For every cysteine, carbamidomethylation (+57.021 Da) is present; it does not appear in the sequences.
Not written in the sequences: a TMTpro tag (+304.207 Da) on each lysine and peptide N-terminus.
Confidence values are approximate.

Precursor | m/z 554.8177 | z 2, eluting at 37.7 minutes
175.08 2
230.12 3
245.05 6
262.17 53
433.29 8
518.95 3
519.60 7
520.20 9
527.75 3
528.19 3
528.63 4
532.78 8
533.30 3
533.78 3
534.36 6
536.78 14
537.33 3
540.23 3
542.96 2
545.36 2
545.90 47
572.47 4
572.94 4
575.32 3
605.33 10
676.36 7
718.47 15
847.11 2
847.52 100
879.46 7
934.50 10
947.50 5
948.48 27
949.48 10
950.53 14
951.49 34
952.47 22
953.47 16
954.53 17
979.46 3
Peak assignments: 175.08 is y_1, 262.17 is y_2, 575.32 is y_5, 676.36 is y_6, 433.29 is b_1, 534.36 is b_2, 605.33 is b_3, 718.47 is b_4, 847.52 is b_5, 934.50 is b_6, 245.05 is y_2-NH3, 545.90 is precursor-H2O²⁺
Peptide: QTALESR - 99%
Formula: C40[13C]7H82N12[15N]2O16; Theoretical neutral mass: 1107.6209 Da; Error: -0.0 ppm; Bond coverage: 6 of 6; From protein: Helicase-like (KY5_6034, A0A291QHH6); Species: Streptomyces formicae; Neutral mass: 1107.621 Da; Order not shown by the fragments: none

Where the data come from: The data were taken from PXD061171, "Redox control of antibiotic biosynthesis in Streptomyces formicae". The sample was taken from Streptomyces formicae. Proteins were proteolysed with trypsin. The peptide ions were fragmented by CID; the mass spectrometer was Orbitrap Eclipse. Low-resolution MS/MS; allow 0.5 m/z on fragment masses.